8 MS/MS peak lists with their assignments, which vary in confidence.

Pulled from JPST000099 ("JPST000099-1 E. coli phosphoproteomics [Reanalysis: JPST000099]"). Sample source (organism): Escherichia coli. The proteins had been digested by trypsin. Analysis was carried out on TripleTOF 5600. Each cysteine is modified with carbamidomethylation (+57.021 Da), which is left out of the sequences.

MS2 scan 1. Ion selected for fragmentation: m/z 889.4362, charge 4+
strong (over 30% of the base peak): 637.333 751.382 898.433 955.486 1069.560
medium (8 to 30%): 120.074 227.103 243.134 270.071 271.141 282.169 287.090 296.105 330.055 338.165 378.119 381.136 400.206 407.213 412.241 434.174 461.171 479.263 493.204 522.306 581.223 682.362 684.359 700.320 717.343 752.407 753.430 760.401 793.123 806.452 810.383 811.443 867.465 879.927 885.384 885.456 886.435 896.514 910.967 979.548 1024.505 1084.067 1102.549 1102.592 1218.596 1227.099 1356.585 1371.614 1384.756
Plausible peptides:
1. ENRPGYPAIAISDVSHISCVGNDFGFNDIFSR | high, 90%
Peak assignments: b3 (400.206) | internal GNDF (434.174) | y4 (522.306) | y5 (637.333) | b6-NH3 (700.320) | b6 (717.343) | y6 (751.382) | b25+++ (886.435) | b17++ (910.967) | y8 (955.486) | b10 (1069.560) | b20++ (1084.067) | y9 (1102.549) | b23-NH3++ (1218.596) | b23++ (1227.099) | y12-NH3 (1371.614)

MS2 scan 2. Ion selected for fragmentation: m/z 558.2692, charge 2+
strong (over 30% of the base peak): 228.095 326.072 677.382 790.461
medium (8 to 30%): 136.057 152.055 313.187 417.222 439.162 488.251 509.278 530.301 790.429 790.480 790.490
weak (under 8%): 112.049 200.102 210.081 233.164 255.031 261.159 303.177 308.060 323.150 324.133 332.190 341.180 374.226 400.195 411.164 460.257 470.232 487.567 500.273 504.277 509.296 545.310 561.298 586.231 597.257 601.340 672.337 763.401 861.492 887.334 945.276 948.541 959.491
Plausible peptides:
1. S[Phospho]SAIFINAGR | high, 85%
2. SS[Phospho]AIFINAGR | very low, 10%
The peaks do not settle the modification site.
Peak assignments under the best match: b3-H3PO4 (228.095) | internal IF-CO (233.164) | internal IF (261.159) | y3 (303.177) | b3-H2O (308.060) | b3 (326.072) | b4-H3PO4 (341.180) | y4-NH3 (400.195) | a4 (411.164) | y4 (417.222) | b4 (439.162) | b5-H3PO4 (488.251) | parent-H3PO4++ (509.278) | y5 (530.301) | b5 (586.231) | b6-H3PO4 (601.340) | y6 (677.382) | y7 (790.461) | y8 (861.492) | y9 (948.541)

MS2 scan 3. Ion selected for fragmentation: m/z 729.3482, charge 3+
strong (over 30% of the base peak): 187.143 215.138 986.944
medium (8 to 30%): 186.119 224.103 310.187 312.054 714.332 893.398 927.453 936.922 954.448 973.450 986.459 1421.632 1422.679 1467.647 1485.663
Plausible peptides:
1. TIVSDGKPQTDNDTGM[Oxidation]ISYK | low, 60%
Peak assignments: a2 (187.143) | b2 (215.138) | y16++ (893.398) | y17++ (936.922) | y18++ (986.459) | y13-H2O (1467.647) | y13 (1485.663)

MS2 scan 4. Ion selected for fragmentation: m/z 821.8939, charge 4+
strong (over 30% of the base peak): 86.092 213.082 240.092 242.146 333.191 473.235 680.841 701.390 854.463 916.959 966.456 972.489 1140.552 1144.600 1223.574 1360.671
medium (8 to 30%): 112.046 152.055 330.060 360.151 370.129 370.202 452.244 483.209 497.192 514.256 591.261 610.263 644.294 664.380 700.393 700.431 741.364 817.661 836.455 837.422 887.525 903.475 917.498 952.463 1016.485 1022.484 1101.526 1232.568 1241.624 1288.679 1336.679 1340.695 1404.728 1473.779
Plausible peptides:
1. IQQQQDIDNGTLPDFISETAS[Phospho]IRDADWK | moderate, 80%
2. IQQQQDIDNGTLPDFISET[Phospho]ASIRDADWK | very low, 5%
The peaks do not settle the modification site.
Peak assignments under the best match: b2 (242.146) | y2 (333.191) | b3 (370.202) | y7++ (452.244) | y16+++ (644.294) | y12-H3PO4++ (680.841) | b6 (741.364) | b7-NH3 (837.422) | y7 (903.475) | y16-H3PO4++ (916.959) | b8-NH3 (952.463) | y8-H3PO4 (972.489) | y17++ (1022.484) | y19++ (1101.526) | b10 (1140.552) | y10-H3PO4 (1144.600) | b11-H2O (1223.574) | b12-H2O (1336.679) | y12-H3PO4 (1360.671)

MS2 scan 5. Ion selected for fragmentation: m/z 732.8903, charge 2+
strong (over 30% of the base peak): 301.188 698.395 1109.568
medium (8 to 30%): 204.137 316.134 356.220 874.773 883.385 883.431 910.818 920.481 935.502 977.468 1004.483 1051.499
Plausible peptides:
1. ELLLLS[Phospho]NSTLPGK | low, 40%
2. ELLLLSNS[Phospho]TLPGK | very low, 35%
3. ELLLLSNST[Phospho]LPGK | very low, 10%
The peaks do not settle the modification site.
Peak assignments under the best match: y2 (204.137) | y3 (301.188) | b3 (356.220) | y7-H2O (698.395) | y8 (883.385) | b9 (1051.499) | y10 (1109.568)

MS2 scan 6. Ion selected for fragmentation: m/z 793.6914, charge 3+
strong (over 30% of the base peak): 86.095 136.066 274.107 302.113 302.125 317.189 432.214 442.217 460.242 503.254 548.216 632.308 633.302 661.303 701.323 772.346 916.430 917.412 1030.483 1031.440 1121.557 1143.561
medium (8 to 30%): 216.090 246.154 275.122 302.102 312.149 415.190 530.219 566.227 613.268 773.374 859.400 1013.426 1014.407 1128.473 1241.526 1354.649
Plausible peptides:
1. DWYTLMNTIINGSAS[Phospho]EADAAR | very high, 98%
Peak assignments: imm. L/I (86.095) | y2 (246.154) | b2 (302.113) | y3 (317.189) | y4-NH3 (415.190) | y4 (432.214) | y5 (503.254) | b4-H2O (548.216) | b4 (566.227) | y6 (632.308) | b5-H2O (661.303) | y7-H3PO4 (701.323) | y8-H3PO4 (772.346) | y9-H3PO4 (859.400) | y10 (1014.407) | y12-H3PO4 (1143.561) | y12 (1241.526)

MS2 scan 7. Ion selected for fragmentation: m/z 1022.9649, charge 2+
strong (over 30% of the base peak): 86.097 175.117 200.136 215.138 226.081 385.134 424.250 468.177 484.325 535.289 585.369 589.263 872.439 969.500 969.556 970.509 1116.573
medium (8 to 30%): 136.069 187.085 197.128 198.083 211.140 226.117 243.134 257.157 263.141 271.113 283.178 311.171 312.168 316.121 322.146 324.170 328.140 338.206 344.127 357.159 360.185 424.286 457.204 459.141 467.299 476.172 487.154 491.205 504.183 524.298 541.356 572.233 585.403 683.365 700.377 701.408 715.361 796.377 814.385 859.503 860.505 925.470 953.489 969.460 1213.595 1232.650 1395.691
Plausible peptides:
1. ELLS[Phospho]QYDFPGDDTPIVR | very high, 98%
Peak assignments: imm. L/I (86.097) | y1 (175.117) | a2 (215.138) | b2 (243.134) | y2-NH3 (257.157) | b3-H2O (338.206) | internal PGDD (385.134) | y4-NH3 (467.299) | y4 (484.325) | y5 (585.369) | y6-NH3 (683.365) | y14-H3PO4++ (796.377) | y8 (872.439) | y9 (969.500) | y10 (1116.573) | y11-H2O (1213.595)

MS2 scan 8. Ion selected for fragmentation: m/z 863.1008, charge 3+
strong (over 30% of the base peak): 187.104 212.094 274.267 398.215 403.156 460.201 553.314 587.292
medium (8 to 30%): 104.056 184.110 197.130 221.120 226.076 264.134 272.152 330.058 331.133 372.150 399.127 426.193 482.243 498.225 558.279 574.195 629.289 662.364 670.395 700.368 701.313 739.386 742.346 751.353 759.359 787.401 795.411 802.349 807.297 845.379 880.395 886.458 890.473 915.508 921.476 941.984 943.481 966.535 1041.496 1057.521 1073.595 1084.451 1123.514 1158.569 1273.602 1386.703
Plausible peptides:
1. ALSEWLNENTDLDVTFIDIPNPA | low, 60%
Peak assignments: y2 (187.104) | b3 (272.152) | b5 (587.292) | b6 (700.368) | y7 (739.386) | y8 (886.458)